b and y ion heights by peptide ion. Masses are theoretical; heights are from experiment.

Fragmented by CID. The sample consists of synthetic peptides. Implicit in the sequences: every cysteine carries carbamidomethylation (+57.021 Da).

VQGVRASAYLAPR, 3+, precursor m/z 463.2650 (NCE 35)
BEGIN PEAKS
(228.13, 80) = b2
(272.17, 20) = y2
(310.18, 20) = y5^2+
(343.21, 80) = y3
(385.22, 20) = b8^2+
(424.73, 20) = y8^2+
(456.29, 70) = y4
(523.29, 20) = b10^2+
(552.32, 20) = y10^2+
(580.83, 999) = y11^2+
(619.36, 40) = y5
(644.86, 120) = y12^2+
(690.39, 10) = y6
(769.43, 30) = b8
(932.49, 10) = b9
END PEAKS

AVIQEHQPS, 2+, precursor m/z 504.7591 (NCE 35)
BEGIN PEAKS
(171.11, 97) = b2
(203.10, 129) = y2
(284.20, 129) = b3
(403.71, 226) = b7^2+
(412.26, 64) = b4
(419.71, 999) = y7^2+
(468.22, 97) = y4
(469.24, 32) = y8^2+
(541.30, 64) = b5
(597.26, 193) = y5
(678.36, 64) = b6
(725.32, 322) = y6
(806.42, 258) = b7
(838.41, 322) = y7
END PEAKS

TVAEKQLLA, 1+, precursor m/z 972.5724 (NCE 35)
BEGIN PEAKS
(401.20, 40) = b4
(444.28, 20) = y4
(529.30, 40) = b5
(572.38, 40) = y5
(657.36, 200) = b6
(701.42, 40) = y6
(770.44, 410) = b7
(772.46, 60) = y7
(883.52, 999) = b8
END PEAKS

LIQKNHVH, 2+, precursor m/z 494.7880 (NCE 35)
BEGIN PEAKS
(156.08, 490) = y1
(227.18, 200) = b2
(242.17, 20) = b4^2+
(255.15, 50) = y2
(317.67, 20) = y5^2+
(355.23, 160) = b3
(367.72, 20) = b6^2+
(381.70, 659) = y6^2+
(392.20, 40) = y3
(417.25, 230) = b7^2+
(438.25, 190) = y7^2+
(483.33, 300) = b4
(506.25, 180) = y4
(597.37, 150) = b5
(634.34, 310) = y5
(734.43, 110) = b6
(762.40, 410) = y6
(833.50, 999) = b7
(875.48, 20) = y7
END PEAKS

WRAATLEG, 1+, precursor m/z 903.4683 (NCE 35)
BEGIN PEAKS
(343.19, 100) = b2
(414.22, 60) = b3
(485.26, 40) = b4
(561.29, 20) = y6
(586.31, 70) = b5
(699.39, 230) = b6
(717.39, 80) = y7
(828.44, 999) = b7
END PEAKS